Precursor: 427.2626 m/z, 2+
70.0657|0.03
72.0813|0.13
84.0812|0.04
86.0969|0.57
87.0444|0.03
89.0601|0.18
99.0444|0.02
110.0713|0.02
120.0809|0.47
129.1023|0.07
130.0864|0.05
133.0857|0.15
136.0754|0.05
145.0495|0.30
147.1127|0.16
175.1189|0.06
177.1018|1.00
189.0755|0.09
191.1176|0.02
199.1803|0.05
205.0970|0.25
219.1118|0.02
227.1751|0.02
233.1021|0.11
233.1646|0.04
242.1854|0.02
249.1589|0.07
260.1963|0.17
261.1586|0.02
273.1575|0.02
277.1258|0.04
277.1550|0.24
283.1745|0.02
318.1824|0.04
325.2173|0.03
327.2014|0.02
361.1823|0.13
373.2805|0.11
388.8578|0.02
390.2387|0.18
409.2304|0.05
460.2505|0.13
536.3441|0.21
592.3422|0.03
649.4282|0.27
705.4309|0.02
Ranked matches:
1) GFLYLIK 0.99
PTMs: none; Theoretical neutral mass: 852.5109 Da; Intensity explained: 72%; Bond coverage: 5 of 6; Precursor neutral mass: 852.511 Da; Residues the ladder does not order: G1-F2
Fragment matches: 177.1018 -> a2, 86.0969 -> imm L/I, 120.0809 -> imm F, 649.4282 -> y5, 205.0970 -> b2, 277.1550 -> internal LY, 536.3441 -> y4, 390.2387 -> y6-NH3^2, 260.1963 -> y2, 147.1127 -> y1, 373.2805 -> y3, 249.1589 -> internal LY-CO, 129.1023 -> y1-H2O, 130.0864 -> y1-NH3, 136.0754 -> imm Y, 199.1803 -> internal LI-CO, 233.1646 -> internal FL-CO, 318.1824 -> b3, 84.0812 -> imm K-NH3, 325.2173 -> y5^2, 227.1751 -> internal LI, 261.1586 -> internal FL, 242.1854 -> y2-H2O

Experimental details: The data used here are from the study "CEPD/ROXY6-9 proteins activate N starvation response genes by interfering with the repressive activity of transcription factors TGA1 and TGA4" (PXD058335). Derived from Arabidopsis thaliana. Sample details: strain: Col-0; material: root; treatment: biotin 150 µM, 1 h; extract: streptavidin pull-down of biotinylated proteins. Enzyme: trypsin. Acquisition instrument: Q Exactive HF. Fragments with a clear isotope pattern were recalculated as singly charged ions.